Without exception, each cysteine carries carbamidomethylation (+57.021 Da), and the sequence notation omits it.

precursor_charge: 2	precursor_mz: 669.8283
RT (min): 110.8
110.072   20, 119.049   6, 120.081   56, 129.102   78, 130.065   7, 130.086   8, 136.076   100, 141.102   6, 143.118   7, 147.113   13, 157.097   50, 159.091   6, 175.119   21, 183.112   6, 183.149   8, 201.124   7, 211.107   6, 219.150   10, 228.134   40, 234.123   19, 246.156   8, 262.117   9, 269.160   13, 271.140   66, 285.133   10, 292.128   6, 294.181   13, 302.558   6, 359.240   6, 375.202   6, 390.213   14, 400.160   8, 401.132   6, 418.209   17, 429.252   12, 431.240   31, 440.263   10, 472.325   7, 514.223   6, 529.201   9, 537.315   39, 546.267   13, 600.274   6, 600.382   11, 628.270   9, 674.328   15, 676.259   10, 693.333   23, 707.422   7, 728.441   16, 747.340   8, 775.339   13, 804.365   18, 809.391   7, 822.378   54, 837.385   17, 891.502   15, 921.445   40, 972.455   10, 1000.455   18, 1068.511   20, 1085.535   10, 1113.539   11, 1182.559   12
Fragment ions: {"imm(H)": 110.072, "imm(F)": 120.081, "a1": 129.102, "y1-NH3": 130.086, "y1": 147.113, "b1": 157.097, "NF-CO internal": 234.123, "NF internal": 262.117, "b2": 271.140, "HF internal": 285.133, "y2": 294.181, "a3": 390.213, "FDH internal": 400.160, "b3": 418.209, "y3": 431.240, "EFDH internal": 529.201, "y4": 546.267, "y5": 693.333, "y6-H2O": 804.365, "y6": 822.378, "y7": 921.445, "y8": 1068.511, "y9": 1182.559}
Leading candidate: [Carbamyl]-LNFVEFDHFK
Match probability: 0.90
Lower-ranked matches: nothing close
Error: +1.2 ppm | Explained intensity: 53% | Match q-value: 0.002 | Species: Tenebrio molitor | Observed mass: 1337.642 Da | Residues whose order the peaks leave open: none

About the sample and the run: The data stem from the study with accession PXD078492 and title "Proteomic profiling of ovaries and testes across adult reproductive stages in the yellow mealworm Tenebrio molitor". Species of origin: Tenebrio molitor. Proteolytic enzyme: trypsin. Spectra were acquired by HCD fragmentation; the instrument was Q Exactive HF.